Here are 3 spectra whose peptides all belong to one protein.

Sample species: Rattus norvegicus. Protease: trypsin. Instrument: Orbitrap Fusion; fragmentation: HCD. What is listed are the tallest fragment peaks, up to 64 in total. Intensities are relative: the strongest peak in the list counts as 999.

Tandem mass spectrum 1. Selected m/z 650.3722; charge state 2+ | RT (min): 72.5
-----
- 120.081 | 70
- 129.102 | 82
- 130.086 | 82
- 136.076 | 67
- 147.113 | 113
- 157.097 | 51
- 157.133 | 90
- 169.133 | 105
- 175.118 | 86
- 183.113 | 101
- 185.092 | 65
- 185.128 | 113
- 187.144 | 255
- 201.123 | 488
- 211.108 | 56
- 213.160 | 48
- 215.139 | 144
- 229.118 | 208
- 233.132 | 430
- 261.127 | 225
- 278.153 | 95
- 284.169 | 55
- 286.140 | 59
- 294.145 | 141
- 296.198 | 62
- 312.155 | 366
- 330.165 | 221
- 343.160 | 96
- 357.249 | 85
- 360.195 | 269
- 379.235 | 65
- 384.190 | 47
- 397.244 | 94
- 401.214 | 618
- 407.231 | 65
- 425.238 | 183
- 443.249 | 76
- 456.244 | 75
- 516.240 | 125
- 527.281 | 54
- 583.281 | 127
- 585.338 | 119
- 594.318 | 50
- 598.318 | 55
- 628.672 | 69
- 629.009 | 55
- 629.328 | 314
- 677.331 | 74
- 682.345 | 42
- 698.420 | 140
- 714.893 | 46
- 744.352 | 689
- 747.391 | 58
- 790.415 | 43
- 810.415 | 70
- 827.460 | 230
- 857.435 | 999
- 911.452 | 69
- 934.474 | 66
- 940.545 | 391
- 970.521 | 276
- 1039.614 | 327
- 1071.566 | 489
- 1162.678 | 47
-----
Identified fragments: 147.113 y1, 357.249 y3, 585.338 y6, 698.420 y7, 827.460 y8, 940.545 y9, 1039.614 y10, 261.127 b2, 360.195 b3, 129.102 y1-H2O, 130.086 y1-NH3, 296.198 b3-CH4SO, 233.132 a2
Sequence: M(ox)IVIELGGNPLK
Assignment confidence: 99%
Also possible: none

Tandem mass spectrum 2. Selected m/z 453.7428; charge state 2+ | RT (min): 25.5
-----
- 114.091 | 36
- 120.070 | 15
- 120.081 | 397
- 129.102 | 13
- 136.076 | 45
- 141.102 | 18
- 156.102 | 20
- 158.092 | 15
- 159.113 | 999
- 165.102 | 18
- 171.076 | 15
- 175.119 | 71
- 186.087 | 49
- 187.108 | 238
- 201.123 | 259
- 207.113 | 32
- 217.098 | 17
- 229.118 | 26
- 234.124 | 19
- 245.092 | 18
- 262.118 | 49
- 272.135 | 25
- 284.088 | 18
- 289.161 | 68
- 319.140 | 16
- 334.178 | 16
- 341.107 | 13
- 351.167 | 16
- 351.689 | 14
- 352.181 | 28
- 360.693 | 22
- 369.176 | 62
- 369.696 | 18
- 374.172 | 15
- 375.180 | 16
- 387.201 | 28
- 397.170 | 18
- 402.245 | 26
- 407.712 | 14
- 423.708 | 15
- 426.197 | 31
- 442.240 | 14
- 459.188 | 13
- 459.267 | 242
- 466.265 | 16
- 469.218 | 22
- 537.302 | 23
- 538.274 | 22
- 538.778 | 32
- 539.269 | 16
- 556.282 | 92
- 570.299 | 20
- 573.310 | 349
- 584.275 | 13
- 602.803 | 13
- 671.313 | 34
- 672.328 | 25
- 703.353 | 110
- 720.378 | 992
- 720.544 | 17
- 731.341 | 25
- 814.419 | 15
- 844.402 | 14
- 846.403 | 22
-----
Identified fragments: 175.119 y1, 289.161 y2, 402.245 y3, 459.267 y4, 573.310 y5, 720.378 y6, 360.693 y6(2+), 187.108 b2, 334.178 b3, 158.092 y1-NH3, 272.135 y2-NH3, 442.240 y4-NH3, 556.282 y5-NH3, 703.353 y6-NH3, 352.181 y6-NH3(2+), 159.113 a2, 234.124 internal-FN-CO, 262.118 internal-FN, 319.140 internal-FNG, 120.081 Imm-F
Sequence: SVFNGLNR
Assignment confidence: 99%
Also possible: none

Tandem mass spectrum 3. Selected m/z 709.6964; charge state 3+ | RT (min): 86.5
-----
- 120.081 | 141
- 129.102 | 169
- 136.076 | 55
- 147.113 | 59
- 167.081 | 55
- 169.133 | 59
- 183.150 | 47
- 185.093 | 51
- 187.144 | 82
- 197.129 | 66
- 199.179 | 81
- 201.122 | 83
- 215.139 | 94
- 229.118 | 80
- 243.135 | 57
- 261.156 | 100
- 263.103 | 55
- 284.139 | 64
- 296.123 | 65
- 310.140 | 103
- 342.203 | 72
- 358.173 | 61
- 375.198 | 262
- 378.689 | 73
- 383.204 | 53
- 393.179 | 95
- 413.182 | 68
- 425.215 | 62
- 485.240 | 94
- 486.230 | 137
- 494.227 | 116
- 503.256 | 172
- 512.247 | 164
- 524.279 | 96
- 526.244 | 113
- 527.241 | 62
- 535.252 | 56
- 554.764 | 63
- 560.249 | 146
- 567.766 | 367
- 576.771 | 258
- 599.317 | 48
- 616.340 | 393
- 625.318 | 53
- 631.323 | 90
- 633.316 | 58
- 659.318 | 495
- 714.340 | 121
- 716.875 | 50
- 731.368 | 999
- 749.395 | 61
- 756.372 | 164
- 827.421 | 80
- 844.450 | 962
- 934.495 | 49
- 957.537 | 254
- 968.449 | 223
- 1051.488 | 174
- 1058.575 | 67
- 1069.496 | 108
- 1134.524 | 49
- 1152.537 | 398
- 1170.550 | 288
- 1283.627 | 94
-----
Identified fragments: 147.113 y1, 261.156 y2, 375.198 y3, 503.256 y4, 616.340 y5, 731.368 y6, 844.450 y7, 957.537 y8, 1058.575 y9, 197.129 b2, 383.204 b3, 512.247 b4, 659.318 b5, 756.372 b6, 968.449 b8, 1069.496 b9, 1170.550 b10, 1283.627 b11, 129.102 y1-H2O, 358.173 y3-NH3, 486.230 y4-NH3, 599.317 y5-NH3, 714.340 y6-NH3, 827.421 y7-NH3, 1051.488 b9-H2O, 1152.537 b10-H2O, 169.133 a2, 631.323 a5, 187.144 internal-TL-CO, 201.122 internal-LD-CO, 215.139 internal-TL, 229.118 internal-LD, 284.139 internal-PW, 310.140 internal-PPD, 342.203 internal-LLD, 413.182 internal-PWE, 560.249 internal-PWEF, 625.318 internal-PPDTTL, 120.081 Imm-F
Sequence: VPWEFPPDTTLLDLQNNK
Assignment confidence: 90%
Also possible: PVWEFPPDTTLLDLQNNK (confidence 5%)

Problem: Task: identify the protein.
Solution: Decorin (Dcn, Q01129).

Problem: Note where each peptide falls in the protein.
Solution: VPWEFPPDTTLLDLQNNK (70-87), SVFNGLNR (163-170), MIVIELGGNPLK (171-182).

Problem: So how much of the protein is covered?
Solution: Coverage by residue: 38 of 354 (11%).